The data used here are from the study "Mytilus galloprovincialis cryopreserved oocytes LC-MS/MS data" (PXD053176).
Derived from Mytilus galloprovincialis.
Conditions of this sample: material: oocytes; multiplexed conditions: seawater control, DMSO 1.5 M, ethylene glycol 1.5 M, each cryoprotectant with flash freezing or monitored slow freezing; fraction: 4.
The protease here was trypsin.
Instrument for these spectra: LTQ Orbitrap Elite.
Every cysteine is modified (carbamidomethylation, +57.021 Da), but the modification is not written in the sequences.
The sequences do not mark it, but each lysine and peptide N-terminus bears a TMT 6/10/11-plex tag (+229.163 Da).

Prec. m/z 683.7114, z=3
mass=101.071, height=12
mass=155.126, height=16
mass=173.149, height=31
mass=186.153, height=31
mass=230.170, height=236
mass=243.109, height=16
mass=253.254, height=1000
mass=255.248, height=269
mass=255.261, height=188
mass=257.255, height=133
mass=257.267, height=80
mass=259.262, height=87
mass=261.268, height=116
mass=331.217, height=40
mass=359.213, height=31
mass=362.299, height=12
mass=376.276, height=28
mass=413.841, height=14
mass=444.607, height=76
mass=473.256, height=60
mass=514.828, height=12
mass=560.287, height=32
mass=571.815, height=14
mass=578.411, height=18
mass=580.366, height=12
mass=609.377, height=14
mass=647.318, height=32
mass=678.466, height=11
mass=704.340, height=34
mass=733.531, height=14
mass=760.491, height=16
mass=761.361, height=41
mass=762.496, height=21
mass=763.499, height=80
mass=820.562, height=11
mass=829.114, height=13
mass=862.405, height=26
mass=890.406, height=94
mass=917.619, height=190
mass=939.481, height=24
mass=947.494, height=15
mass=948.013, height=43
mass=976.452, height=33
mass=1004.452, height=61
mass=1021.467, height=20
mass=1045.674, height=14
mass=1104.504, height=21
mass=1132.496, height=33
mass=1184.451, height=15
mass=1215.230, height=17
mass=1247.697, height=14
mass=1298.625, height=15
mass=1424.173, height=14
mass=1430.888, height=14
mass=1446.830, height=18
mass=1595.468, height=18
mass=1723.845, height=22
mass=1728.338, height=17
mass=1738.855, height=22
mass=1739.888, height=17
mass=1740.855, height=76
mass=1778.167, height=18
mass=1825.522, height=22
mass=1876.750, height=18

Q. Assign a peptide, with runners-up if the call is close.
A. ENSSGGENQPSKK (0.99)

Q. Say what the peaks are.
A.
| m/z | ion |
|---|---|
| 230.17 | tag ion |
| 917.62 | y4+ |
| 890.41 | b7+ |
| 1004.45 | b8+ |
| 473.26 | b2+ |
| 761.36 | b6+ |
| 331.22 | a1+ |
| 704.34 | b5+ |
| 1132.50 | b9+ |
| 976.45 | a8+ |
| 560.29 | b3+ |
| 647.32 | b4+ |
| 359.21 | b1+ |
| 376.28 | y1+ |
| 862.41 | a7+ |
| 1104.50 | a9+ |
| 1045.67 | y5+ |
| 733.53 | y2+ |
| 514.83 | y5-NH3++ |
| 101.07 | immonium Q |
| 580.37 | y6++ |
| 820.56 | y3+ |

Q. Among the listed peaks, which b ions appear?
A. b1, b2, b3, b4, b5, b6, b7, b8 and b9.

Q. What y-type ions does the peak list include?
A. y1, y2, y3, y4, y5 and y6.

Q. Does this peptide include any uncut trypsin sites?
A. 1; cleavage was missed after K12.